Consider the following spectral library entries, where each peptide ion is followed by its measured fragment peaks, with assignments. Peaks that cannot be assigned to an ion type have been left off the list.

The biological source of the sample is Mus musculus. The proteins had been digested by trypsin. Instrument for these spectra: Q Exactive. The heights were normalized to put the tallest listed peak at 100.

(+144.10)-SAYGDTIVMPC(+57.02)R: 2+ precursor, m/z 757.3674
[112.0870,11] <imm(R-NH3)>
[136.0760,27] <imm(Y)>
[145.1080,74] <whole tag>
[158.0920,13] <y1-NH3>
[175.1190,100] <y1>
[204.1450,32] <a1>
[230.0960,11] <int PC(+57.02)-CO>
[232.1400,59] <b1>
[258.0900,29] <int PC(+57.02)>
[275.1830,17] <a2>
[303.1780,46] <b2>
[318.1220,28] <y2-NH3>
[415.1750,90] <y3-NH3>
[432.2020,47] <y3>
[438.2470,43] <a3>
[466.2410,25] <b3>
[523.2640,11] <b4>
[546.2150,23] <y4-NH3>
[563.2430,27] <y4>
[638.2930,51] <b5>
[662.3090,31] <y5>
[721.3230,24] <b6-H2O>
[739.3360,33] <b6>
[775.3930,19] <y6>
[834.4110,11] <b7-H2O>
[852.4230,15] <b7>
[876.4430,98] <y7>
[951.4920,12] <b8>
[991.4690,18] <y8>
[1048.4900,62] <y9>
[1211.5490,34] <y10>
[1282.5930,34] <y11>
Match probability: 0.99

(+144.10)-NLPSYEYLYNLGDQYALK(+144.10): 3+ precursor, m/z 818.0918
[101.0710,2] <imm(Q)>
[102.0550,4] <imm(E)>
[136.0760,100] <imm(Y)>
[145.1080,7] <whole tag>
[200.1390,6] <int NL-CO>
[228.1340,5] <int NL>
[244.0930,6] <int DQ>
[249.1600,7] <int YL-CO>
[259.1520,13] <b1>
[277.1550,4] <int YL>
[278.1130,10] <int YN>
[291.2150,47] <y1>
[293.1130,5] <int YE>
[301.1140,5] <int GDQ>
[344.2420,4] <a2>
[372.2360,32] <b2>
[391.1960,4] <int LYN>
[404.2990,34] <y2>
[464.1790,2] <int GDQY>
[475.3360,28] <y3>
[477.1970,7] <int PSYE>
[538.3110,8] <b4-H2O>
[556.3210,12] <b4>
[638.4000,18] <y4>
[640.2610,5] <int PSYEY>
[691.3900,6] <a5>
[701.3750,10] <b5-H2O>
[719.3860,13] <b5>
[749.4330,10] <y5-NH3>
[753.3470,2] <int PSYEYL>
[766.4590,9] <y5>
[820.4330,6] <a6>
[848.4280,71] <b6>
[881.4820,6] <y6>
[938.5070,23] <y7>
[983.4950,8] <y15-H2O 2+>
[1011.4900,41] <b7>
[1051.5900,6] <y8>
[1096.5840,2] <a8>
[1124.5740,13] <b8>
[1148.6080,2] <y9-NH3>
[1165.6350,4] <y9>
Match probability: 0.99

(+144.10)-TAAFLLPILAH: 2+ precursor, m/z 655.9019
[110.0710,26] <imm(H)>
[120.0810,8] <imm(F)>
[145.1080,7] <whole tag>
[156.0770,100] <y1>
[183.1490,13] <int LP-CO>
[185.1280,2] <int LA>
[209.1030,11] <y2-H2O>
[211.1440,15] <int LP>
[218.1620,5] <a1>
[227.1140,37] <y2>
[227.1760,2] <int LL>
[246.1560,8] <b1>
[290.1510,2] <int AAF>
[317.1940,8] <b2>
[324.2280,14] <int LLP>
[332.1960,2] <int AFL>
[340.1970,13] <y3>
[360.2380,6] <a3>
[388.2310,40] <b3>
[395.2650,7] <int PILA>
[437.3110,3] <int LLPI>
[507.3050,23] <a4>
[535.3000,83] <b4>
[550.3350,13] <y5>
[620.3920,10] <a5>
[630.3750,2] <b5-H2O>
[647.3820,4] <parent-NH3 2+>
[648.3840,87] <b5>
[733.4710,4] <a6>
[761.4690,53] <b6>
[858.5150,2] <b7>
[971.6030,3] <b8>
Match probability: 0.99

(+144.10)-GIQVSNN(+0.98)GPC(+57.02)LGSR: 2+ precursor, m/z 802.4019
[145.1090,10] <whole tag>
[158.0920,6] <y1-NH3>
[174.1340,14] <a1>
[175.1190,20] <y1>
[202.1290,38] <b1>
[230.0950,3] <int PC(+57.02)-CO>
[258.0900,6] <int PC(+57.02)>
[262.1510,3] <y2>
[287.2200,31] <a2>
[302.1460,4] <y3-NH3>
[315.1120,11] <int GPC(+57.02)>
[315.2150,34] <b2>
[319.1720,7] <y3>
[415.2310,2] <y4-NH3>
[415.2780,16] <a3>
[428.1960,3] <int GPC(+57.02)L>
[432.2570,7] <y4>
[443.2730,72] <b3>
[514.3460,6] <a4>
[542.3430,13] <b4>
[611.3640,4] <b5-H2O>
[689.3410,6] <y6>
[728.3500,6] <y7-H2O>
[729.3360,11] <y7-NH3>
[743.4140,3] <b6>
[746.3610,100] <y7>
[844.3630,3] <y8-NH3>
[858.4480,6] <b7>
[861.3870,7] <y8>
[915.4660,3] <b8>
[958.4080,3] <y9-NH3>
[975.4330,5] <y9>
[1062.4640,22] <y10>
[1161.5291,11] <y11>
[1272.5670,5] <y12-NH3>
[1289.5880,5] <y12>
Match probability: 0.99

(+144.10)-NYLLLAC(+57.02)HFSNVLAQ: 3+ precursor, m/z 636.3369
[110.0710,62] <imm(H)>
[120.0810,100] <imm(F)>
[130.0500,62] <y1-NH3>
[136.0760,61] <imm(Y)>
[145.1090,79] <whole tag>
[147.0760,73] <y1>
[201.0870,31] <y2-NH3>
[218.1140,30] <y2>
[259.1520,12] <b1>
[404.2090,13] <b2-H2O>
[422.2170,18] <b2>
[535.3010,42] <b3>
[565.3010,26] <b8 2+>
[648.3860,43] <b4>
[730.3690,24] <b11-H2O 2+>
[739.3720,53] <b11 2+>
[761.4710,21] <b5>
[788.9060,17] <b12 2+>
Match probability: 0.99